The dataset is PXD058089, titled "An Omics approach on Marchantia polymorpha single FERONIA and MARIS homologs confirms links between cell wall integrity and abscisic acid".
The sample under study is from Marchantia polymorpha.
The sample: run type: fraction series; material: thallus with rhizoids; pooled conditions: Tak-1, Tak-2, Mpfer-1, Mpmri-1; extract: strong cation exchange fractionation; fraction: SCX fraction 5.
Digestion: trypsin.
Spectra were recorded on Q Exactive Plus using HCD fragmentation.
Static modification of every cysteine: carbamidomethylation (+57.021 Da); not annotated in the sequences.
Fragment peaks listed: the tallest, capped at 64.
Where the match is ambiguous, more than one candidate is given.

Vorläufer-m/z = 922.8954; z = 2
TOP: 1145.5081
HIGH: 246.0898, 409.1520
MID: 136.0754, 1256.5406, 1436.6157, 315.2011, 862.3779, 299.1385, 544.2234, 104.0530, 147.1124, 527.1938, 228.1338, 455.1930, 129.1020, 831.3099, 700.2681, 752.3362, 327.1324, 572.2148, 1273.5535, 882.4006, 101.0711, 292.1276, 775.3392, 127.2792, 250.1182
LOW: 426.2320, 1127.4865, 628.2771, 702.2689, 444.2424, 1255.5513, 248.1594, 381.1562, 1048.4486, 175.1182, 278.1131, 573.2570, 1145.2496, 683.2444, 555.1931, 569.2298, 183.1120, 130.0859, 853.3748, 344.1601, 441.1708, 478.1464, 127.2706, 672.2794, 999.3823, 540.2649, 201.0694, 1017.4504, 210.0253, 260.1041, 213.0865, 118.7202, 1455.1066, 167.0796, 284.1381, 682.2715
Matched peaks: 147.1124 y1 | 315.2011 y3 | 444.2424 y4 | 775.3392 y7 | 862.3779 y8 | 1048.4486 y9 | 1145.5081 y10 | 573.2570 y10^2+ | 1273.5535 y11 | 1436.6157 y12 | 246.0898 b2 | 409.1520 b3 | 572.2148 b4 | 700.2681 b5 | 129.1020 y1-18 | 130.0859 y1-17 | 426.2320 y4-18 | 1127.4865 y10-18 | 1255.5513 y11-18 | 1256.5406 y11-17 | 628.2771 y11-18^2+ | 555.1931 b4-17 | 682.2715 b5-18 | 683.2444 b5-17 | 381.1562 a3 | 544.2234 a4 | 672.2794 a5 | 250.1182 int NY-28 | 278.1131 int NY | 284.1381 int PW | 292.1276 int YQ | 299.1385 int YY-28 | 327.1324 int YY | 455.1930 int YYQ | 569.2298 int NYYQ | 702.2689 int PWSSED | 101.0711 Q immonium | 104.0530 M immonium | 136.0754 Y immonium
Putative peptide: MNYYQPWSSEDEPAK
Certainty: 99%
Modified residues: none | Elemental formula: C82H113N19O28S | Monoisotopic mass: 1843.7723 Da | Protein match: Fe2OG dioxygenase domain-containing protein (AXG93_2407s1000, A0A176W4H6) | Species: Marchantia polymorpha | Neutral mass: 1843.776 Da | Stretches of unproven order: M1-N2, S9-D11, P13-A14